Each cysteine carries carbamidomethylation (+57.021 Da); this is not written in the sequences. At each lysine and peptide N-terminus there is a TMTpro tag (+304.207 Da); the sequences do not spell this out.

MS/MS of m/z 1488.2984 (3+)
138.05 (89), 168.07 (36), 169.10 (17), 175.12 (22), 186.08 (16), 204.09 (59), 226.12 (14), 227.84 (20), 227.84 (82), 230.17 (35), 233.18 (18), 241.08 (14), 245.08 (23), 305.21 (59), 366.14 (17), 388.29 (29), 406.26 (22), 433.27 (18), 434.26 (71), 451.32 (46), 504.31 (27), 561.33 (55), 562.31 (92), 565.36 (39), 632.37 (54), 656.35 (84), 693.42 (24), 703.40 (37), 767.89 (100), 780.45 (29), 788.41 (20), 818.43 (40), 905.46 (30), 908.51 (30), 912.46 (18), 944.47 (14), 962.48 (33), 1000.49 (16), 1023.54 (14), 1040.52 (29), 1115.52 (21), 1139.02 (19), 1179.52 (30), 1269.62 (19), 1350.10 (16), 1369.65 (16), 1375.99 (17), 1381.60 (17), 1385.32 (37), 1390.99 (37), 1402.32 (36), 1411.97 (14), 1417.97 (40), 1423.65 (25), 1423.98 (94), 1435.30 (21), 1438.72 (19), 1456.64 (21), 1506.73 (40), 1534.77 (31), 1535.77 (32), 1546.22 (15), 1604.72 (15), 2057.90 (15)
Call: EQPEM[+15.9949]EDANS[+79.9663]EKS[+79.9663]INEENGEVS[+79.9663]EDQSQNK
Chance of being right: 75%
What each peak is: y1 (451.32), y2 (565.36), y3 (693.42), y4 (780.45), y5 (908.51), y6 (1023.54), y11 (1604.72), b1 (434.26), b2 (562.31), b4 (788.41), b7 (1179.52), y11-H3PO4 (1506.73), b6-CH4SO (1000.49), b7-CH4SO (1115.52), a1 (406.26), tag ion (305.21)

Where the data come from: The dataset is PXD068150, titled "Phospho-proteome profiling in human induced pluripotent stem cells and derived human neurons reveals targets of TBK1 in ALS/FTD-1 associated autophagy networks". Source organism: Homo sapiens. Recorded for this sample: method: TMTpro 18-plex, Orbitrap HCD MS2. The protease here was trypsin. The fragmentation method was HCD.